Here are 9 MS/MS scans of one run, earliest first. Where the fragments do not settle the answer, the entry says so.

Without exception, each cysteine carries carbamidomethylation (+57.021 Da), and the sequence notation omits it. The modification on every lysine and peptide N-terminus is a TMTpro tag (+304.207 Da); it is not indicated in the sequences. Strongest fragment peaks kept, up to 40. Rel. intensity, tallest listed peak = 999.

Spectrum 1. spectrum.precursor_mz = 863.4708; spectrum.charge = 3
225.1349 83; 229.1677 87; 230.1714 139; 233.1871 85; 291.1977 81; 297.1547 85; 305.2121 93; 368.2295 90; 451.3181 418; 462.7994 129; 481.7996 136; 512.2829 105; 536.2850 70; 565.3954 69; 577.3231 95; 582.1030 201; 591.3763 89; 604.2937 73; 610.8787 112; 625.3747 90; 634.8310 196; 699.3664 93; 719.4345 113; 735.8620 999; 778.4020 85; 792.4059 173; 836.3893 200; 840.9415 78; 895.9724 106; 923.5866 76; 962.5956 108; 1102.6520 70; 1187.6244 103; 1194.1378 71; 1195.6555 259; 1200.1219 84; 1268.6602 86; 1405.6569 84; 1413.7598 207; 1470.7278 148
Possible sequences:
  AKDDDDSDIPTAQ(deam)RK (prob. 0.90)
Elemental formula: C91[13C]21H185N23[15N]6O39
Matched intensity: 44%
Residues whose order the peaks leave open: A1-D3, S7-D8, T11-R14
Matched peaks: [(735.8620, "b8^2+"), (451.3181, "y1"), (634.8310, "b6^2+"), (792.4059, "b9^2+"), (1470.7278, "b8"), (719.4345, "y3-17"), (577.3231, "b5^2+"), (305.2121, "intact tag"), (1268.6602, "b6"), (840.9415, "b10^2+"), (923.5866, "b3")]

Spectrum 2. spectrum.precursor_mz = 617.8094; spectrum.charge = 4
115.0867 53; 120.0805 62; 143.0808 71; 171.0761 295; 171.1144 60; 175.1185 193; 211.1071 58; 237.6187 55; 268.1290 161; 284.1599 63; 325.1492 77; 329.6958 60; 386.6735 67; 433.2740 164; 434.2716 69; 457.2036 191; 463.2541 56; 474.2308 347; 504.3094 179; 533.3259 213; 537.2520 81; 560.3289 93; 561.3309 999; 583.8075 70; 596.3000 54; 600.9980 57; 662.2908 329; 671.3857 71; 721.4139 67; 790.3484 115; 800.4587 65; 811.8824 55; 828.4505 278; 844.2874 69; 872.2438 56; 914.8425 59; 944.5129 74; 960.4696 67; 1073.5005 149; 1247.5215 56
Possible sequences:
  GAAGPP(ox)GPP(ox)GAAGTP(ox)GLQGMP(ox)GER (prob. 0.35)
Matched peaks: [(561.3309, "b4"), (474.2308, "y4"), (662.2908, "y6"), (171.0761, "int. P(ox)G"), (828.4505, "b7"), (175.1185, "y1"), (457.2036, "y4-17"), (504.3094, "b3"), (433.2740, "b2"), (268.1290, "int. GPP(ox)"), (1073.5005, "y10"), (790.3484, "y7"), (537.2520, "y10^2+"), (325.1492, "int. GPP(ox)G"), (143.0808, "int. AA"), (386.6735, "y7-18^2+"), (800.4587, "a7"), (284.1599, "int. P(ox)GL"), (171.1144, "int. GL"), (211.1071, "int. PP(ox)"), (811.8824, "y17-18^2+"), (237.6187, "y4^2+"), (115.0867, "int. AA-28")]

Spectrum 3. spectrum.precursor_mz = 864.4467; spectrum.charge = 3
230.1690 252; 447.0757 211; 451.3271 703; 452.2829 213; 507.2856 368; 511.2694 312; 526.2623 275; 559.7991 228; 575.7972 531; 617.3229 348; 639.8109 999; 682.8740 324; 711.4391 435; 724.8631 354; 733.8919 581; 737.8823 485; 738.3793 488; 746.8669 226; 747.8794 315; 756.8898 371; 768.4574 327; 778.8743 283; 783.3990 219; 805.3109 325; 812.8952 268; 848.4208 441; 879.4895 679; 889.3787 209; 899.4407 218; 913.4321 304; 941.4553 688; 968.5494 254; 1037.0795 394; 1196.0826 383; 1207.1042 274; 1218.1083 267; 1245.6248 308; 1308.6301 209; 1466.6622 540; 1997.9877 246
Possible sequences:
  SGRDENSVELTMAEGPYK (prob. 0.80)
Matched peaks: [(639.8109, "b9^2+"), (451.3271, "y1"), (879.4895, "y5-18"), (738.3793, "b11-17^2+"), (737.8823, "b11-18^2+"), (711.4391, "y3"), (768.4574, "y4"), (968.5494, "y6"), (746.8669, "b11^2+")]

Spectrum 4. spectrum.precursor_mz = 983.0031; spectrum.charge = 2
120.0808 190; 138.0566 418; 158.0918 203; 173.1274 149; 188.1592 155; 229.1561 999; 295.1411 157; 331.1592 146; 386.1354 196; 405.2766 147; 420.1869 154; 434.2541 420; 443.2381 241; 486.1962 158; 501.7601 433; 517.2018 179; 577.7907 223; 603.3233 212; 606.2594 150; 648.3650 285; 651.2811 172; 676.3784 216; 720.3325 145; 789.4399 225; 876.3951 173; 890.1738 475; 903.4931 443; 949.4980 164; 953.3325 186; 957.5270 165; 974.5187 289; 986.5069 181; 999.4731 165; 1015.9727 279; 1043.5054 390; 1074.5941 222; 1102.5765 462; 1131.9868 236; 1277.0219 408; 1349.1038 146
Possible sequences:
  EGANINAQSQNGFTPL (prob. 0.80)
Matched peaks: [(229.1561, "y2"), (1102.5765, "b8"), (903.4931, "b6"), (434.2541, "b1"), (974.5187, "b7"), (789.4399, "b5"), (120.0808, "immonium F"), (420.1869, "int. NGFT")]

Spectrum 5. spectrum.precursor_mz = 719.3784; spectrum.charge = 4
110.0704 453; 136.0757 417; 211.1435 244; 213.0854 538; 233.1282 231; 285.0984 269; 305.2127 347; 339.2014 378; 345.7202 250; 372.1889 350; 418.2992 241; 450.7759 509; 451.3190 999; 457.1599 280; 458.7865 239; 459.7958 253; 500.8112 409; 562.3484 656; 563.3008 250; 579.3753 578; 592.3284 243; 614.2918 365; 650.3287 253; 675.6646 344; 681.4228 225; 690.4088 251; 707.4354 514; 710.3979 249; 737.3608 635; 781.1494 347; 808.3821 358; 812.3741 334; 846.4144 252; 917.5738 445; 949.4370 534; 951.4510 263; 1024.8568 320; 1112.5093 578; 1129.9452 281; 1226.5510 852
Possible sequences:
  EESSPDYNPYQGVSVPLQQK selected as M+1 (prob. 0.99)
Elemental formula: C115[13C]14H199N27[15N]4O42
Matched intensity: 60%
Residues whose order the peaks leave open: E1-E2, P5-D6, P9-V15, P16-L17
Matched peaks: [(451.3190, "y1"), (1226.5510, "b8"), (562.3484, "y2-17"), (737.3608, "b4"), (579.3753, "y2"), (1112.5093, "b7"), (213.0854, "int. PD"), (949.4370, "b6"), (707.4354, "y3"), (450.7759, "y5-17^2+"), (917.5738, "y5"), (136.0757, "immonium Y"), (339.2014, "int. PLQ"), (372.1889, "int. QGVS"), (305.2127, "intact tag"), (650.3287, "b3"), (690.4088, "y3-17"), (563.3008, "b2"), (211.1435, "int. PL")]

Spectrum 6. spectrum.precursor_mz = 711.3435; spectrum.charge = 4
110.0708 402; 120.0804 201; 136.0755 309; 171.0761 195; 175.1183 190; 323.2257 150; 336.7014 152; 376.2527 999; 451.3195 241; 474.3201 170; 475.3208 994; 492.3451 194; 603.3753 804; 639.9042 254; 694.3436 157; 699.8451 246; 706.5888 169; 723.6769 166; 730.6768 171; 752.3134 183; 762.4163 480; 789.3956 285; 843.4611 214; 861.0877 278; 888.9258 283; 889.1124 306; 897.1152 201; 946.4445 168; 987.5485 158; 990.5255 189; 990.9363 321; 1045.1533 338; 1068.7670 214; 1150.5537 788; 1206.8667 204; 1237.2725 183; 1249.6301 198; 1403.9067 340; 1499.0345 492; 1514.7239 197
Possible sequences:
  AVQCTSDYPEHVCEVLLTMER selected as M+1 (prob. 0.90)
Elemental formula: C114[13C]7H194N30[15N]2O40S3
Matched intensity: 48%
Residues whose order the peaks leave open: C4-H11, L16-E20
Matched peaks: [(376.2527, "b1"), (475.3208, "b2"), (603.3753, "b3"), (1150.5537, "y9"), (762.4163, "y6"), (110.0708, "immonium H"), (990.9363, "b14^2+"), (136.0755, "immonium Y"), (1249.6301, "y10"), (175.1183, "y1"), (990.5255, "y8"), (706.5888, "p-18^4+")]

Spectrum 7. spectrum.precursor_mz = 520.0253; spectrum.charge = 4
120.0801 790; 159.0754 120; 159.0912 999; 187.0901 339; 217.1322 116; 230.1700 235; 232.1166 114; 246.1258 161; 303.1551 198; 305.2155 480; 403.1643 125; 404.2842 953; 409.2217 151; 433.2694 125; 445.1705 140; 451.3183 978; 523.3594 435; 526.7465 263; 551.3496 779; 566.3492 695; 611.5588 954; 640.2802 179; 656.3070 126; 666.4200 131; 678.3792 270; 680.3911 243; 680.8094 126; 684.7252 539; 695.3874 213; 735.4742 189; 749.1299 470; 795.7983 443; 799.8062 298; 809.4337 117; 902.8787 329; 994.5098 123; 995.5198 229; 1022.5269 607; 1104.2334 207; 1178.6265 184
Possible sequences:
  VFEEDALSWEDK selected as M+1 (prob. 0.99)
Elemental formula: C82[13C]14H144N16[15N]4O30
Matched intensity: 47%
Residues whose order the peaks leave open: D5-W9
Matched peaks: [(159.0912, "immonium W"), (451.3183, "y1"), (404.2842, "b1"), (120.0801, "immonium F"), (551.3496, "b2"), (566.3492, "y2"), (305.2155, "intact tag"), (523.3594, "a2"), (680.3911, "b3"), (695.3874, "y3"), (809.4337, "b4")]

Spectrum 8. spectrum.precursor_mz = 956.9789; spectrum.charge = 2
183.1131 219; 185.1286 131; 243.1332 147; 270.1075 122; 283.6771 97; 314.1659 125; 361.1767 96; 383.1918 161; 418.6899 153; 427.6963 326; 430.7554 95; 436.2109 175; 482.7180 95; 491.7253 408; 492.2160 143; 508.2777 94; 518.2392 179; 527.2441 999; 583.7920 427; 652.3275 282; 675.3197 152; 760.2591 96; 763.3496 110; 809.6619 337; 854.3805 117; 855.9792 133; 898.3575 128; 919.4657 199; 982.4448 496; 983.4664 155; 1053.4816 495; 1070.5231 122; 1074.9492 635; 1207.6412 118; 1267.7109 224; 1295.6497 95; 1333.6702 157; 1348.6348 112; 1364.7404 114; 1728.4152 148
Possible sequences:
  DTMSDQALEALSASLG (prob. 0.80)
Matched peaks: [(982.4448, "b6"), (1053.4816, "b7"), (652.3275, "b3"), (854.3805, "b5"), (1348.6348, "b10-18")]

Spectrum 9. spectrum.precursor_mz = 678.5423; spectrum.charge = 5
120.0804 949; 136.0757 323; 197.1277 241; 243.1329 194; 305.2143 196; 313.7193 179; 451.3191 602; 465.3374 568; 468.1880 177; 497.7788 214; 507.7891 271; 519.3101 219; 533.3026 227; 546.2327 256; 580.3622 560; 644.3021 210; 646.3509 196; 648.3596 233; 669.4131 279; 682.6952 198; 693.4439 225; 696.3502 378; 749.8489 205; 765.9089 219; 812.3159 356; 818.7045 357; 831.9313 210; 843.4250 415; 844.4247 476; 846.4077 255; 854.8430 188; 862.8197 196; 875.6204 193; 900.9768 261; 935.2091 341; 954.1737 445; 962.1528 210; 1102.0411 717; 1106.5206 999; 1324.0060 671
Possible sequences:
  FEDFLEDSQESQVFSGSDITQLEK selected as M+2 (prob. 0.60)
Matched peaks: [(120.0804, "immonium F"), (451.3191, "y1"), (580.3622, "y2"), (844.4247, "b4 isotope"), (843.4250, "b4"), (696.3502, "b3"), (693.4439, "y3"), (305.2143, "intact tag")]

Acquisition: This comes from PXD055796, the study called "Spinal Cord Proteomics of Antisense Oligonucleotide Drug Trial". The sample was taken from Homo sapiens. Sample details: run type: fraction series; material: spinal cord tissue; extract: high-pH reversed-phase peptide fraction; fraction: 60. Digest: trypsin. The mass spectrometer used was Orbitrap Astral, with HCD as the fragmentation method.